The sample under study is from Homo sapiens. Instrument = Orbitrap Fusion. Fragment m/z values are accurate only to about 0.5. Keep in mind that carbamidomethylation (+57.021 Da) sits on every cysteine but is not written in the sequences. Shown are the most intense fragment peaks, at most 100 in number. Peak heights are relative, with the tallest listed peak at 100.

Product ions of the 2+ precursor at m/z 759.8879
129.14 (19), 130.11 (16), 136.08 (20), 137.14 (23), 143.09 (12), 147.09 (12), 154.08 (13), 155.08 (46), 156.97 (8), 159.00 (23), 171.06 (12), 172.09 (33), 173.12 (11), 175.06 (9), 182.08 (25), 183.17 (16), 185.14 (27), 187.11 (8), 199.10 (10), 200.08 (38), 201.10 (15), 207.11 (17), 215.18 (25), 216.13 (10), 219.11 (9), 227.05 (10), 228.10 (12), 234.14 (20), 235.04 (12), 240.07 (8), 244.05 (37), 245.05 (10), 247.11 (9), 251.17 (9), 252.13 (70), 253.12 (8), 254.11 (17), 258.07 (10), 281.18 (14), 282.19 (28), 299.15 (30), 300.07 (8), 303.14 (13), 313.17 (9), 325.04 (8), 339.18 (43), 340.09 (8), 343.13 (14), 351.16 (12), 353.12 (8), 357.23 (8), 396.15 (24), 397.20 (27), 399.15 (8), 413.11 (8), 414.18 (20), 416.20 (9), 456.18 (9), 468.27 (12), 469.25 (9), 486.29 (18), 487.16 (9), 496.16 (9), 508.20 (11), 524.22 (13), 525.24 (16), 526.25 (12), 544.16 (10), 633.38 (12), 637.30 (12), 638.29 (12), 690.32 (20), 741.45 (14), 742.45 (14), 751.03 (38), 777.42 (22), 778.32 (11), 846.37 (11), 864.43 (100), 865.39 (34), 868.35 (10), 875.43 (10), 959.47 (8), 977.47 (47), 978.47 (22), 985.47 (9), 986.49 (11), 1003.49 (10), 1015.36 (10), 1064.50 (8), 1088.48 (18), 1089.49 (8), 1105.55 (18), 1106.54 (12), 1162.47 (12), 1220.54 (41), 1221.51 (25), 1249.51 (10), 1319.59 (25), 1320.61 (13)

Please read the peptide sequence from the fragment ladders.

The 2+ precursor at m/z 759.8879 corresponds to a neutral mass of 1517.761 Da.

y-ion ladder, read starting at the C-terminus, from H2O plus a proton (19.018):
y 155.08: +136.06 = a gap of unknown composition
y 252.13: +97.05 = P
y 339.18: +87.05 = S
y 486.29: +147.11 = F
y 633.38: +147.09 = F
y 690.32: +56.94 = G
y 777.42: +87.10 = S
y 864.43: +87.01 = S
y 977.47: +113.04 = L/I
y 1105.55: +128.08 = K/Q
y 1220.54: +114.99 = D
y 1319.59: +99.05 = V
The gap from the last y ion to the whole peptide (MH+) is 199.18, which corresponds to perhaps A + K/Q (order unknown)

b fragments, read from the N-terminus, starting with one proton (1.007):
b2 200.08: +199.07 = perhaps A + K/Q (order unknown)
b3 299.15: +99.07 = V
b4 414.18: +115.03 = D

Sequence with mass gaps: <199.07>VD(K/Q)LSSGFFSP<136.06>. Each L may be isoleucine.

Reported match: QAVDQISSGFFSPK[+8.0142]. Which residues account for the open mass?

- QA: calculated 199.096, observed 199.07
- K[+8.0142]: calculated 136.109, observed 136.06
Its calculated mass is 1517.761 Da, and the precursor gives 1517.761.

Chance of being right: 0.99
Labelled peaks:
- y8+, 864.43
- y2+, 252.13
- y9+, 977.47
- y1+, 155.08
- y3+, 339.18
- y11+, 1220.54
- precursor-H2O++, 751.03
- b2+, 200.08
- y8+ M+1, 865.39
- a2+, 172.09
- b3+, 299.15
- b3-NH3+, 282.19
- b4-NH3+, 397.20
- y11+ M+1, 1221.51
- b2-H2O+, 182.08
- y12+, 1319.59
- b4-H2O+, 396.15
- y9+ M+1, 978.47
- y7+, 777.42
- y6+, 690.32
- b4+, 414.18
- y2-H2O+, 234.14
- y10+, 1105.55
- y10-NH3+, 1088.48
- y4+, 486.29
- b5-NH3+, 525.24
- b3-H2O+, 281.18
- y12+ M+1, 1320.61
- b5-H2O+, 524.22
- y4-H2O+, 468.27
- y10+ M+1, 1106.54
- b6-NH3+, 638.29
- y5+, 633.38
- b11-H2O+, 1162.47
- b6-H2O+, 637.30
- y8-H2O+, 846.37
- y7+ M+1, 778.32
- b10-H2O+, 1015.36
- b12-H2O+, 1249.51
- b9-H2O+, 868.35
- y10-NH3+ M+1, 1089.49
- y9-H2O+, 959.47